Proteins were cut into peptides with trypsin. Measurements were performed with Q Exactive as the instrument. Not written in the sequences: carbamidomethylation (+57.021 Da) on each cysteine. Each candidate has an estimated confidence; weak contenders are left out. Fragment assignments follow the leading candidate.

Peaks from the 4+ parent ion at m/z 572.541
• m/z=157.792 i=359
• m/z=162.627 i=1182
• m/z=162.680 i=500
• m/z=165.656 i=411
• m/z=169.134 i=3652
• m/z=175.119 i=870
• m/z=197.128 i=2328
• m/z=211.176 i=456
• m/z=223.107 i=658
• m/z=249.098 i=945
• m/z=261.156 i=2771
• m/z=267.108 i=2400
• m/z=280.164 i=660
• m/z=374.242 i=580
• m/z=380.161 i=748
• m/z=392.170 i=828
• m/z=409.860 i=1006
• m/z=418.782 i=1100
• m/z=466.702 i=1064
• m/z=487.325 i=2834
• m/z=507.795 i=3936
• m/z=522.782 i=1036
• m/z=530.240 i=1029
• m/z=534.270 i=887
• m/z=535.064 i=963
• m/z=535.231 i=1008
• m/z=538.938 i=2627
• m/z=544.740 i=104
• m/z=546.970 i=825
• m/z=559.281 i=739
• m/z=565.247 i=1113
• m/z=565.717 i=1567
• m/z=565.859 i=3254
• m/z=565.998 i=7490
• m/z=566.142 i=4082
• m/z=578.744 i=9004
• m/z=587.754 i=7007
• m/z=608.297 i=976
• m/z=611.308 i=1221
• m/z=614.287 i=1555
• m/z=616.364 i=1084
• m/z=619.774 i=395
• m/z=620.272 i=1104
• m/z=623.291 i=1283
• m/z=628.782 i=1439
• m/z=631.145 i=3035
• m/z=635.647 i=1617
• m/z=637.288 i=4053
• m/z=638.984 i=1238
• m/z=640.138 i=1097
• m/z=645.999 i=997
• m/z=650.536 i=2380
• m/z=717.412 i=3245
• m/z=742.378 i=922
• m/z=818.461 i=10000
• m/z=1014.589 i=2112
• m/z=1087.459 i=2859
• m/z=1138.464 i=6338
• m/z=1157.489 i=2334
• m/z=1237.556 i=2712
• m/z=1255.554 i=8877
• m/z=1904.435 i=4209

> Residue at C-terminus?
Lysine, written K.

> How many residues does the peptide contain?
20 amino acid residues.

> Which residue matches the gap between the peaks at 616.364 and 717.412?
Gap of 101.048 observed, consistent with residue mass 101.048 for threonine (T).

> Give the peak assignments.
261.156 → y2 +NK
374.242 → y3 +L
487.325 → y4 +L
616.364 → y5 +E
717.412 → y6 +T
818.461 → y7 +T
1014.589 → y9 +PV
507.795 → y9^2
267.108 → b2 +EH
565.247 → b5 +SNP
1087.459 → b9
587.754 → b10^2 +S
392.170 → b10^3
637.288 → b11^2 +V
249.098 → b2-H2O
466.702 → b8-H2O^2
535.231 → b9-H2O^2
1157.489 → b10-NH3
578.744 → b10-H2O^2
1255.554 → b11-H2O
628.782 → b11-NH3^2
169.134 → int(VP-CO)
197.128 → int(VP)

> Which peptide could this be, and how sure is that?
EHSNPNRDHSVPVTTELLNK
Certainty: high

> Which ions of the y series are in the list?
y2, y3, y4, y5, y6, y7 and y9.